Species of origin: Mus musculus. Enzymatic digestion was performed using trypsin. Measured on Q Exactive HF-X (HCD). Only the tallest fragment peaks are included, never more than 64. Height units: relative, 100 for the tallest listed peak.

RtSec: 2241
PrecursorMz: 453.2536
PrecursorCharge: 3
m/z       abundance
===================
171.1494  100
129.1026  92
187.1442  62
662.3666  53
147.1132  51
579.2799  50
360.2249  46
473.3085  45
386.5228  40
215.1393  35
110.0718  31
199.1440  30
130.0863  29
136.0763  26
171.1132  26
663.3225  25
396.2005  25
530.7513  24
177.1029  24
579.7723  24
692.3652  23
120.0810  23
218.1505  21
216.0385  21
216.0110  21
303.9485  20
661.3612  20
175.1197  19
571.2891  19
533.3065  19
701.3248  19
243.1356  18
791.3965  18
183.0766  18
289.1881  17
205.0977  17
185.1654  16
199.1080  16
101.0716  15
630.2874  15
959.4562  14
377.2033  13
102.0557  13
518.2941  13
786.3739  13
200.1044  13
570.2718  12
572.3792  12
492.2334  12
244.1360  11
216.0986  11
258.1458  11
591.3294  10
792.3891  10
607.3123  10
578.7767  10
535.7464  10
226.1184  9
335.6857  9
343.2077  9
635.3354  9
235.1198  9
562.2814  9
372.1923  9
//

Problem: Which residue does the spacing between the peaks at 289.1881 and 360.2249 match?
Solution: For a gap of 71.0368, the match is alanine (A), with residue mass 71.0371.

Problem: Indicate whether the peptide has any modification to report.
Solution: None.

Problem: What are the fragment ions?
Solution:
y1 +K: 147.1132
y2 +A: 218.1505
y3 +A: 289.1881
y4 +A: 360.2249
y5 +L: 473.3085
y6 +V: 572.3792
b2 +AQ: 200.1044
b5 +NKE: 571.2891
b7 +TN: 786.3739
y1-H2O: 129.1026
y1-NH3: 130.0863
b2-NH3: 183.0766
Imm-Q: 101.0716
Imm-E: 102.0557

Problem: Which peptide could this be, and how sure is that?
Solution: AQNKETNVLAAAK (confidence 0.99)

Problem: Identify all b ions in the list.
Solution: b2, b5 and b7.

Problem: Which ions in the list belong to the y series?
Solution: y1, y2, y3, y4, y5 and y6.